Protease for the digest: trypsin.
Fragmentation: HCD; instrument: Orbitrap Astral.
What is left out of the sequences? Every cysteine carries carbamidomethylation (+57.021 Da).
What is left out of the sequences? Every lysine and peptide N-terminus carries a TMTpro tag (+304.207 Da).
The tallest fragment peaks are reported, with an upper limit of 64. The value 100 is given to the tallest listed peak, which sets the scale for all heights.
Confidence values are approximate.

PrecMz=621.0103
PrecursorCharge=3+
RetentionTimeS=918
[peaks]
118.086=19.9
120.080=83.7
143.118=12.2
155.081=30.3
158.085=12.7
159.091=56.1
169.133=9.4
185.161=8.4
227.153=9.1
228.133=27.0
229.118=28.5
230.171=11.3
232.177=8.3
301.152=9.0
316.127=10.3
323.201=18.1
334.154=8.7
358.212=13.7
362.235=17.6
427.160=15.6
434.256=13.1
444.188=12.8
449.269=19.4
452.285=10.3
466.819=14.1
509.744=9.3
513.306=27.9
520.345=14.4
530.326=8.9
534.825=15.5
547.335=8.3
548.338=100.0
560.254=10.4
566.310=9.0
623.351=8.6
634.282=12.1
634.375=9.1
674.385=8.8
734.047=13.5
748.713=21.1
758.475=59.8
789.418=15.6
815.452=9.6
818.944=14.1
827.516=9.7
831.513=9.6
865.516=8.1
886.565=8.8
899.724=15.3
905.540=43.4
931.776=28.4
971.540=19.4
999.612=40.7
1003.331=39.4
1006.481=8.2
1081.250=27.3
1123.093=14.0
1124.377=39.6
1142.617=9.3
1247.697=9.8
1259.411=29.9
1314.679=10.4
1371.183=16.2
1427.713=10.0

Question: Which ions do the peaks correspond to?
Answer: b3 (548.34); imm F (120.08); b5 (758.48); imm W (159.09); b6 (905.54); y2-NH3 (229.12); y5 (513.31); y2-H2O (228.13); y1 (118.09); b2 (449.27); b1 (362.24); a3 (520.35); internal PLF (358.21); internal WEQ (444.19); b3-H2O (530.33)

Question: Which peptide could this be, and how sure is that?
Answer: GSVPLFWEQPGLQV
Certainty: 99%
Not ruled out: none

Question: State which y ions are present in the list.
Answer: y1 and y5.